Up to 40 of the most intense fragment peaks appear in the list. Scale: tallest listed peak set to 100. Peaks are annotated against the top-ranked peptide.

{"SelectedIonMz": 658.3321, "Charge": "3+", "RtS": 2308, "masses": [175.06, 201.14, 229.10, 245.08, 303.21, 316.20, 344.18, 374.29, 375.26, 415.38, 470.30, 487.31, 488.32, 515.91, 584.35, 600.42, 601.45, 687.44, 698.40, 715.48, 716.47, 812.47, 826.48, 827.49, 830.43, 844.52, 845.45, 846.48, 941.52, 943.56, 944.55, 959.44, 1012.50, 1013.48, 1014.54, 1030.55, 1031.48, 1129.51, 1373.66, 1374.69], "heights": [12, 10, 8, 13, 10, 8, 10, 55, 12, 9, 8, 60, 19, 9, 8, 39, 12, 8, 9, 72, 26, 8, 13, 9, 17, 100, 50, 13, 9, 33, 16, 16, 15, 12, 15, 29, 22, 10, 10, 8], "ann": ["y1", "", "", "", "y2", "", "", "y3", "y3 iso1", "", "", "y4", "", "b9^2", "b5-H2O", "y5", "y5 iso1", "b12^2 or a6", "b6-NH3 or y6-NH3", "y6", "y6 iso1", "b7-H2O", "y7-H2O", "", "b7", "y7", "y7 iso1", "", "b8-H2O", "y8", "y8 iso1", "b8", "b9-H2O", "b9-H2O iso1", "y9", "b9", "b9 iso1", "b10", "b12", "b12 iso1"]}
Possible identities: {"EKETNLDEAVEDLIAQR": "very high"}
Formula: C82H137N23O33
Calculated monoisotopic mass: 1971.9749 Da
Precursor mass error: -0.2 ppm
Bonds covered: 10 of 16
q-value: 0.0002
Neutral mass: 1971.974 Da

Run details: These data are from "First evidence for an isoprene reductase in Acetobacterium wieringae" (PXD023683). The sample: organism: enrichment culture (Acetobacterium wieringae and Comamonas sp.); material: cells; medium: H2/bicarbonate minimal medium; treatment: no isoprene; time: 10 days. The peptides result from digestion with trypsin. Fragmentation: HCD; instrument: Orbitrap Fusion Lumos. Expect fragment mass errors of up to 0.5 m/z.